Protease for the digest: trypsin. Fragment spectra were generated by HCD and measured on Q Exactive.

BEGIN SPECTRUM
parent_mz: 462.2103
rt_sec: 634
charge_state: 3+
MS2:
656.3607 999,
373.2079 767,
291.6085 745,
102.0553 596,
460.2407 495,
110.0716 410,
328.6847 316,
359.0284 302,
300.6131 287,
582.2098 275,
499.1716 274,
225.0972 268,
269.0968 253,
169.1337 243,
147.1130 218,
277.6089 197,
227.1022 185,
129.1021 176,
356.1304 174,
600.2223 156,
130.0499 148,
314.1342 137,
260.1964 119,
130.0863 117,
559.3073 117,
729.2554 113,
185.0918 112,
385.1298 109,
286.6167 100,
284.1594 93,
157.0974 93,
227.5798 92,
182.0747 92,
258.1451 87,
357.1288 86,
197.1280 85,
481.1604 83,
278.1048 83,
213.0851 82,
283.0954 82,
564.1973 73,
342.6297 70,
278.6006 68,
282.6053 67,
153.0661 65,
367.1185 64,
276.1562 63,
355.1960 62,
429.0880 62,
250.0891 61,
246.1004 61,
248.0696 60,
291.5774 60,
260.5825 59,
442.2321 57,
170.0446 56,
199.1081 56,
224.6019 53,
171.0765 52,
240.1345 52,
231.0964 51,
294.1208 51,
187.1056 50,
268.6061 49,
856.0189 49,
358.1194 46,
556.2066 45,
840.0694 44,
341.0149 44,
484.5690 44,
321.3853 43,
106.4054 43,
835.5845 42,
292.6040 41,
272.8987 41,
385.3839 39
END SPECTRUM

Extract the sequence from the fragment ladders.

The 3+ precursor ion, m/z 462.2103, has neutral mass 1383.609 Da.

Reading the y ions from the C-terminus, with water plus a proton (19.018) as the start:
y1 147.1130: +128.0952 = K
y2 276.1562: +129.0432 = E
y3 373.2079: +97.0517 = P
y4 460.2407: +87.0328 = S
y5 559.3073: +99.0666 = V
y6 656.3607: +97.0534 = P
What is left from the last y ion to MH+: 728.26 = a gap, left open

Starting from a proton (1.007), the b series reads from the N-terminus:
b2 225.0972: +224.0899 = maybe H + S; order not shown
b3 385.1298: +160.0326 = C(+57.02)
b4 499.1716: +114.0418 = N
b5 600.2223: +101.0507 = T
b6 729.2554: +129.0331 = E

What the steps support is [224.0899 Da]C(+57.02)NTEPVSPEK; they leave the rest open.

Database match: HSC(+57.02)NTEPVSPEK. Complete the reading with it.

224.0899 = HS (calculated 224.091)
Peptide mass: 1383.609 Da (calculated).

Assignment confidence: confident
Peak assignments: y6 656.36 | y3 373.21 | b5-H2O²⁺ 291.61 | E immonium 102.06 | y4 460.24 | H immonium 110.07 | y6²⁺ 328.68 | b5²⁺ 300.61 | b5-H2O 582.21 | b4 499.17 | b2 225.10 | int(PV-CO) 169.13 | y1 147.11 | int(EP) 227.10 | y1-H2O 129.10 | b6-H2O²⁺ 356.13 | b5 600.22 | int(SPE) 314.13 | y1-NH3 130.09 | y5 559.31 | b6 729.26 | int(SP) 185.09 | b3 385.13 | int(PVS) 284.16 | int(SP-CO) 157.10 | y2-H2O 258.15 | a3 357.13 | int(PV) 197.13 | b4-H2O 481.16 | int(TE-H2O) 213.09 | b3-H2O 367.12 | y2 276.16 | y3-H2O 355.20 | b4²⁺ 250.09 | int(SC(+57.02)) 248.07 | y4-H2O 442.23 | int(EP-CO) 199.11 | int(TE) 231.10 | y3²⁺ 187.11